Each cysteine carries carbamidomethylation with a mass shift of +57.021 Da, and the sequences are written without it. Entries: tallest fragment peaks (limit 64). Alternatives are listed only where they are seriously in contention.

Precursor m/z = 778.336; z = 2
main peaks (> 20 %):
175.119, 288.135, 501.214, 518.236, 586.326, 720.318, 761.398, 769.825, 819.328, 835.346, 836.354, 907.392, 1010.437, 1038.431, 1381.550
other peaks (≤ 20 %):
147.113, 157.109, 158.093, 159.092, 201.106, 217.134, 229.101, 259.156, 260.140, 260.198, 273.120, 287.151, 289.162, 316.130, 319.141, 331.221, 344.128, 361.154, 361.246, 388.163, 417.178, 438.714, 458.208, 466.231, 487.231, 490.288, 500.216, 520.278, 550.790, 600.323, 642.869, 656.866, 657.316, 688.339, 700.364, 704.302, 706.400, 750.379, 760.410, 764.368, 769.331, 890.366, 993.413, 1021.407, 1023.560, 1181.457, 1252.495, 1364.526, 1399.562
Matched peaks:
y1-H2O: 157.109
y1-NH3: 158.093
y1: 175.119
MP-CO internal: 201.106
MP internal: 229.101
y2-NH3: 273.120
b2-NH3: 287.151
PMD internal: 344.128
y4-NH3: 501.214
y4: 518.236
b7-NH3: 704.302
y6: 720.318
precursor-H2O^2: 769.331
precursor-NH3^2: 769.825
b8-NH3: 819.328
y7: 835.346
b8: 836.354
b9-NH3: 890.366
b9: 907.392
a10: 1010.437
b10-NH3: 1021.407
b10: 1038.431
y11: 1181.457
y12: 1252.495
b13-NH3: 1364.526
b13: 1381.550
y13: 1399.562
Candidate sequences:
- RFAGSSDDAMPMDR	99%
PTMs: none | Chemical formula: C62H98N20O23S2 | Theoretical neutral mass: 1554.6555 Da | Explained intensity: 61% | Protein: L-lysine 2,3-aminomutase (kamA, Q8RHX4) | Location: 138-151 | Taxon: Fusobacterium nucleatum | Measured neutral mass: 1554.657 Da

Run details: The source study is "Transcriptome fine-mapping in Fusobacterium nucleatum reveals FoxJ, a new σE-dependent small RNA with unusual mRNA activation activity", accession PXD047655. The sample was sourced from Fusobacterium nucleatum subsp. nucleatum ATCC 23726. Experimental condition: strain: ATCC 23726; material: cells; genome: NZ_CP028109.1. Digested with trypsin. Acquisition details: instrument Orbitrap Fusion, fragmentation HCD.